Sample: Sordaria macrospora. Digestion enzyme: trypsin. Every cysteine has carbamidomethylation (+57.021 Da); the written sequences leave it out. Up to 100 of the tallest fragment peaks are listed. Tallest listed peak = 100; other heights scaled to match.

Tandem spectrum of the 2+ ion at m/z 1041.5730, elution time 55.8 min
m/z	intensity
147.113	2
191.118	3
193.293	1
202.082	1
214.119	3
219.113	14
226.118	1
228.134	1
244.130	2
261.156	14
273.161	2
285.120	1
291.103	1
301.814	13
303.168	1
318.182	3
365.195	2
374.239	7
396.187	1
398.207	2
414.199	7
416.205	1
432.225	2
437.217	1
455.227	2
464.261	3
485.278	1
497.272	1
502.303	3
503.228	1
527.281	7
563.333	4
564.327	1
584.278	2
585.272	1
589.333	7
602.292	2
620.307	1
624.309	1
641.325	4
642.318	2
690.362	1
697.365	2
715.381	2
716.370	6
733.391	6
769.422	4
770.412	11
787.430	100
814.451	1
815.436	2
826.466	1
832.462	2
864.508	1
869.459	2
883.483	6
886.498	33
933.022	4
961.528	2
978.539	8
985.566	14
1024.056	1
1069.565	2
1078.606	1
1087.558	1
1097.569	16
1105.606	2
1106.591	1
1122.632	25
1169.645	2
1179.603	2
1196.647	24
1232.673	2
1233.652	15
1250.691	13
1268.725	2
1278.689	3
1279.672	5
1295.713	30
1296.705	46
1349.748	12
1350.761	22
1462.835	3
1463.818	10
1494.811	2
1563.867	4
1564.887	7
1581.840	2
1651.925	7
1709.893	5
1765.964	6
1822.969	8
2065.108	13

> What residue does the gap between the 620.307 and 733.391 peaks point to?
Difference 113.084, in line with leucine or isoleucine (L/I) (residue mass 113.084).

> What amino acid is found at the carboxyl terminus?
Lysine, written K.

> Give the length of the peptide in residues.
Residues: 19.

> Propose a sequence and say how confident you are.
1. FAVNSTIVQHVVPTSQLNK, 99%

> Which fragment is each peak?
y1 = 147.11, y2 = 261.16, y3 = 374.24, y4 = 502.30, y5 = 589.33, y7 = 787.43, y8 = 886.50, y9 = 985.57, y10 = 1122.63, y11 = 1250.69, y12 = 1349.75, y13 = 1462.84, y14 = 1563.87, b2 = 219.11, b3 = 318.18, b4 = 432.23, b6 = 620.31, b7 = 733.39, b8 = 832.46, b10 = 1097.57, b11 = 1196.65, b12 = 1295.71, y2-NH3 = 244.13, y4-NH3 = 485.28, y7-H2O = 769.42, y7-NH3 = 770.41, y8-NH3 = 869.46, y10-NH3 = 1105.61, y11-H2O = 1232.67, y11-NH3 = 1233.65, b6-H2O = 602.29, b7-H2O = 715.38, b7-NH3 = 716.37, b8-H2O = 814.45, b8-NH3 = 815.44, b11-NH3 = 1179.60, b12-NH3 = 1278.69, a2 = 191.12, internal NS = 202.08, internal VN = 214.12, internal VQ = 228.13, internal VQH = 365.20, internal PTSQ = 414.20, internal VQHV = 464.26, internal PTSQL = 527.28, internal PTSQLN = 641.33

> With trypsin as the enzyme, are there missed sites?
It has none.